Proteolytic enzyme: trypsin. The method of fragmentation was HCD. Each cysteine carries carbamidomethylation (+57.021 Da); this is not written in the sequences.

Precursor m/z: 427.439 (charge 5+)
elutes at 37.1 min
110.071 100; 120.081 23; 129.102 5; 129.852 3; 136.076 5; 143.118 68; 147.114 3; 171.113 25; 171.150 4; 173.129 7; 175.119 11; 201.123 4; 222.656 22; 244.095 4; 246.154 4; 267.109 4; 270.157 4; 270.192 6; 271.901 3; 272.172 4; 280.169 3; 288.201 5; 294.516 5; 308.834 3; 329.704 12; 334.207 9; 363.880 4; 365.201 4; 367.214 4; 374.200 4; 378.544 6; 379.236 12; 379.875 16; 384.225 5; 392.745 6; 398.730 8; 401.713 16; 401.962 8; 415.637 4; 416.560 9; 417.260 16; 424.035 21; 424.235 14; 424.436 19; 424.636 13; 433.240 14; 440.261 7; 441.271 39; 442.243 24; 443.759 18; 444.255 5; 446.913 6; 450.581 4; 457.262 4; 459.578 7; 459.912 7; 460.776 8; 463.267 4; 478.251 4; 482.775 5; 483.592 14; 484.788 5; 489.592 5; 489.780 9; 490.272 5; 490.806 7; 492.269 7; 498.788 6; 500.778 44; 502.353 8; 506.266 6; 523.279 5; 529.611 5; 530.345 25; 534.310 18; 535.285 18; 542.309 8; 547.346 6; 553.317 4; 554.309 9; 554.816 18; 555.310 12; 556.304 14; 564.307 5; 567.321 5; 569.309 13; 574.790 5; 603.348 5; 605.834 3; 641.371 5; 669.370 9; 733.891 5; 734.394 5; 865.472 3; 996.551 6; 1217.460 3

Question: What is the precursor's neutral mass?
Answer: The value is 2132.159 Da, the product of (m/z − 1.00728) and 5.

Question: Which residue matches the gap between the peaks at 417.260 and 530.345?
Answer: Between the peaks lies a gap of 113.085, matching leucine or isoleucine (L/I), for which the residue mass is 113.084.

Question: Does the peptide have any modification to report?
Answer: Negative.

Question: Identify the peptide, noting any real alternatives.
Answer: RLFLHESIHNEVVDRLR [99%]

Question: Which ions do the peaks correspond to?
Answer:
imm. H 110.071
imm. F 120.081
int(SI-CO) 173.129
y1 175.119
int(SI) 201.123
y3^2 222.656
int(NE) 244.095
int(HE) 267.109
b2 270.192
y4^2 280.169
y2 288.201
y5^2 329.704
b5^2 334.207
b9^3 378.544
y6^2 379.236
y9^3 379.875
b6^2 398.730
b10^3 416.560
b3 417.260
p-NH3^5 424.035
p-NH3^5 iso1 424.235
p-NH3^5 iso2 424.436
p-NH3^5 iso3 424.636
b7-H2O^2 433.240
b7^2 442.243
y7^2 443.759
b11^3 459.578
b11^3 iso1 459.912
y12^3 489.592
b8-H2O^2 489.780
b8-NH3^2 490.272
y8-NH3^2 492.269
b8^2 498.788
y8^2 500.778
a4 502.353
b4 530.345
y13^3 535.285
y4-NH3 542.309
b9^2 567.321
y9^2 569.309
y5-NH3 641.371
y11^2 669.370
y12^2 733.891
y12^2 iso1 734.394
b7-H2O 865.472
b8 996.551